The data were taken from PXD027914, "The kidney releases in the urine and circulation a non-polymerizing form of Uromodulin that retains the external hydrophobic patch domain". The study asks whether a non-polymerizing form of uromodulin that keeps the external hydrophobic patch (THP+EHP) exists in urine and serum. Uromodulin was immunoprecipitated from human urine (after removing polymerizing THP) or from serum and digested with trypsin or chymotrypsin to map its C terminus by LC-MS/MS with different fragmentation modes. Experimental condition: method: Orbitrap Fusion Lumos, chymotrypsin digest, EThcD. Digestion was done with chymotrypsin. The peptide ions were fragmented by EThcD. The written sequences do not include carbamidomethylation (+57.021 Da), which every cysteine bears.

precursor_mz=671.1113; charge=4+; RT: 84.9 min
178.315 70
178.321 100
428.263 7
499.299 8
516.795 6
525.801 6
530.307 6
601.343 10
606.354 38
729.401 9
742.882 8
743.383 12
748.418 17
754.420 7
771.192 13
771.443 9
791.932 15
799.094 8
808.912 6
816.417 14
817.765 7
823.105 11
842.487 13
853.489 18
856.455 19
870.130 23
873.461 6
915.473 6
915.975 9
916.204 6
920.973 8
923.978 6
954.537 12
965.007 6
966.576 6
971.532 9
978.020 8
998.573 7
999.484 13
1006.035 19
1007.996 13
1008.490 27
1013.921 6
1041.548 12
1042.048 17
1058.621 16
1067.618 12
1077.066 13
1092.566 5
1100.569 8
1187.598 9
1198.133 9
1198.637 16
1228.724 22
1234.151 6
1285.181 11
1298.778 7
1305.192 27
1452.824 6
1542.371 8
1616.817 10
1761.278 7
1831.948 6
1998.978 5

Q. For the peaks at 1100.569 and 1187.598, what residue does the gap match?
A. Measured gap 87.029 versus residue mass 87.032: a match to serine (S).

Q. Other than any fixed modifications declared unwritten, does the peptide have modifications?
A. No reportable modification.

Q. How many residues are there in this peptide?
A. 26 amino acid residues.

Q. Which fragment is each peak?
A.
  742.882 y14^2
  816.417 y15^2 +F
  530.307 z5
  601.343 z6 +A
  729.401 z7 +Q
  842.487 z8 +L
  971.532 z9 +E
  1100.569 z10 +E
  1187.598 z11 +S
  915.473 z17^2
  965.007 z18^2 +V
  1092.566 z21^2 +APS
  870.130 z25^3
  525.801 b11^2
  428.263 c4
  499.299 c5 +A
  754.420 c8 +APS
  853.489 c9 +V
  954.537 c10 +T
  1067.618 c11 +L
  748.418 c15^2
  791.932 c16^2 +S
  856.455 c17^2 +E
  920.973 c18^2 +E
  1041.548 c20^2 +LQ
  1077.066 c21^2 +A
  1198.133 c23^2 +NK
  799.094 c23^3
  1616.817 z15+1
  516.795 b11-18^2
  743.383 y14^2 iso1
  915.975 z17^2 iso1
  1042.048 c20^2 iso1
  1198.637 c23^2 iso1

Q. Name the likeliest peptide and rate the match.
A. GQPKAAPSVTLFPPSSEELQANKATL (firm, 99%)

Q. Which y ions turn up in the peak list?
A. y14 and y15.